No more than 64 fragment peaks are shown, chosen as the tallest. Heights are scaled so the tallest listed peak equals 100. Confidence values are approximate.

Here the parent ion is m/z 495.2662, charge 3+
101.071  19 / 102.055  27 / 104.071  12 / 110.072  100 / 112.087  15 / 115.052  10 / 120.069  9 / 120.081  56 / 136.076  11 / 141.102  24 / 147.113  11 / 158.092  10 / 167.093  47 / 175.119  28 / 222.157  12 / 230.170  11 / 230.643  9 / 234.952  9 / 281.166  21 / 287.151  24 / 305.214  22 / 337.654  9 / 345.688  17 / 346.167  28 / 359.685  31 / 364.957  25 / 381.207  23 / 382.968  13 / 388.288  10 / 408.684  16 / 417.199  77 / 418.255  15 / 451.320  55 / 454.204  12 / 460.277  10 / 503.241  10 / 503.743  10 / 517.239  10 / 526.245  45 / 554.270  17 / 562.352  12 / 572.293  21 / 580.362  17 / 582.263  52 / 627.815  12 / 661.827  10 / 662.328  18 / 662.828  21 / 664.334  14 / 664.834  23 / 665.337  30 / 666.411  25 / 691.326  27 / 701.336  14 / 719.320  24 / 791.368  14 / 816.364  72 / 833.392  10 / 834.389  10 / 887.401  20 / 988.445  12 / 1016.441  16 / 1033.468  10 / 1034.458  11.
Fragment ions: 102.055 (immonium E); 112.087 (immonium R-NH3); 120.081 (immonium F); 230.643 (b(3)^2+); 287.151 (b(2)-NH3); 305.214 (cleaved tag); 359.685 (b(5)^2+); 408.684 (b(6)-NH3^2+); 417.199 (b(6)^2+); 451.320 (y(1)); 460.277 (b(3)); 517.239 (b(8)^2+); 562.352 (y(2)-H2O); 572.293 (b(4)-NH3); 580.362 (y(2)); 701.336 (b(5)-NH3); 816.364 (b(6)-NH3); 833.392 (b(6)); 834.389 (b(6) isotope); 887.401 (b(7)-NH3); 1016.441 (b(8)-NH3); 1033.468 (b(8))
Rank 1: FRREEDAEK[+304.2071]
P(correct): 98%
Elemental formula: C57[13C]7H103N17[15N]2O21 | Calculated mass: 1482.7751 Da | Precursor error: +1.1 ppm | Intensity explained: 39% | Backbone bonds with an ion: 5 of 8 | Protein: Splicing factor U2AF 35 kDa subunit (U2AF1, Q01081) | Taxon: Homo sapiens | Precursor neutral mass: 1482.777 Da

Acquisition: The material is from Homo sapiens. Recorded for this sample: strain: HEK293; material: cells; fraction: 18. The protease used was trypsin. How were the spectra acquired? On Q Exactive, using HCD.